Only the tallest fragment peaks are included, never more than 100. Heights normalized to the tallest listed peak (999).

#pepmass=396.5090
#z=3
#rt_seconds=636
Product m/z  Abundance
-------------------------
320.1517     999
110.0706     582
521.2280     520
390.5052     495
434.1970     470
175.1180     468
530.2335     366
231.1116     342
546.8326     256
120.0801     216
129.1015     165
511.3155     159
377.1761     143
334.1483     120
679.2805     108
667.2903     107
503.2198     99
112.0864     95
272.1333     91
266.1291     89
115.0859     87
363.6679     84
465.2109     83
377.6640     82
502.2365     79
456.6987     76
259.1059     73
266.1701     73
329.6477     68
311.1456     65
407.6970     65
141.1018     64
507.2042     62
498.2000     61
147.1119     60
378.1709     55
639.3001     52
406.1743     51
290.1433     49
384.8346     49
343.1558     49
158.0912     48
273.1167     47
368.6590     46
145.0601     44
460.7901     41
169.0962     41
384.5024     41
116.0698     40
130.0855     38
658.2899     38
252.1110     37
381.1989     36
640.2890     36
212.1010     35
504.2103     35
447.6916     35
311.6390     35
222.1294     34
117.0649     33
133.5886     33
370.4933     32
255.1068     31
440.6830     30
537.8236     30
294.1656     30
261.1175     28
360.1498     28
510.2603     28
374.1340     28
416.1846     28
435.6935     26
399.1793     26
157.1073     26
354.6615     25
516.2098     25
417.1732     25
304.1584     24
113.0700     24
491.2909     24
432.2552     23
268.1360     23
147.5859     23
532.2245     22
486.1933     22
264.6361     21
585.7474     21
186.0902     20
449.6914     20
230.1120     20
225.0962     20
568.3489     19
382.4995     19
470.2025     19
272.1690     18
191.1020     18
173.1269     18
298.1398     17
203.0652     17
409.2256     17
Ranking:
  (-18.01)-EFDRHSGSDR [favoured, 75%]
Neutral mass: 1186.505 Da
Interpreted peaks: imm(H) (110.0706), y5 (521.2280), prec-H2O+++ (390.5052), y4 (434.1970), y1 (175.1180), b4 (530.2335), a2 (231.1116), imm(F) (120.0801), y3 (377.1761), b5++ (334.1483), b5 (667.2903), y5-H2O (503.2198), imm(R-NH3) (112.0864), y2-H2O (272.1333), y8++ (465.2109), b6++ (377.6640), a4 (502.2365), y8-NH3++ (456.6987), b2 (259.1059), RH-CO internal (266.1701), y6++ (329.6477), y7++ (407.6970), b9++ (507.2042), b9-H2O++ (498.2000), a5 (639.3001), b7++ (406.1743), y2 (290.1433), y1-NH3 (158.0912), y2-NH3 (273.1167), b6-H2O++ (368.6590), SG internal (145.0601), y6 (658.2899), y5-H2O++ (252.1110), RHS internal (381.1989), SG-CO internal (117.0649), b8-H2O++ (440.6830), RH internal (294.1656), y5++ (261.1175), y3-NH3 (360.1498), b3 (374.1340), y4-H2O (416.1846), y7-NH3++ (399.1793), y1-H2O (157.1073), y4-NH3 (417.1732), b8++ (449.6914), HS internal (225.0962), SD internal (203.0652)

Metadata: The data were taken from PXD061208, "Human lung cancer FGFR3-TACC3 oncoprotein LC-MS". Sample from Homo sapiens. Conditions of this sample: strain: A549; material: cell lysate immunoprecipitate; extract: anti-FLAG immunoprecipitation. Cleavage enzyme: trypsin. Fragment spectra were generated by HCD and measured on Orbitrap Exploris 480.